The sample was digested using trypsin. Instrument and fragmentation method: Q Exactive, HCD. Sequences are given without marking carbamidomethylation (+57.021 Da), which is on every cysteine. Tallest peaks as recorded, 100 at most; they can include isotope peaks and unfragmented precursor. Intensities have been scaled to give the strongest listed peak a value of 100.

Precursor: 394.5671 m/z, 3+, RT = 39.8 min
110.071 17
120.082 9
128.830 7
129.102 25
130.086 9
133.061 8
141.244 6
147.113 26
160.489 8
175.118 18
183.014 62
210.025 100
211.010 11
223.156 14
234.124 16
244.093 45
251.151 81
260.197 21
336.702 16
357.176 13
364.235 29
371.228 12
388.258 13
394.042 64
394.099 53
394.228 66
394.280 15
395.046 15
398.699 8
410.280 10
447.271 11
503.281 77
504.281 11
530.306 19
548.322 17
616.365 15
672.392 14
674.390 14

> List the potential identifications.
LHITTIDQLK (0.99)

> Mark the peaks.
110.071 -> Imm-H | 129.102 -> y1-H2O | 130.086 -> y1-NH3 | 147.113 -> y1 | 223.156 -> a2 | 244.093 -> int(DQ) | 251.151 -> b2 | 260.197 -> y2 | 357.176 -> int(IDQ) | 364.235 -> b3 | 371.228 -> y3-NH3 | 388.258 -> y3 | 447.271 -> b4-H2O | 503.281 -> y4 | 504.281 -> y4 M+1 | 548.322 -> b5-H2O | 616.365 -> y5

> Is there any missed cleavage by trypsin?
No missed cleavages.

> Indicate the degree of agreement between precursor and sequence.
By calculation the m/z is 394.5678, which means an error of -1.8 ppm.

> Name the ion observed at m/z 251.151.
The peak at m/z 251.151 is assigned to b2, which represents the first 2 residues (LH), charge 1+.

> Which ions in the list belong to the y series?
y1, y2, y3, y4 and y5.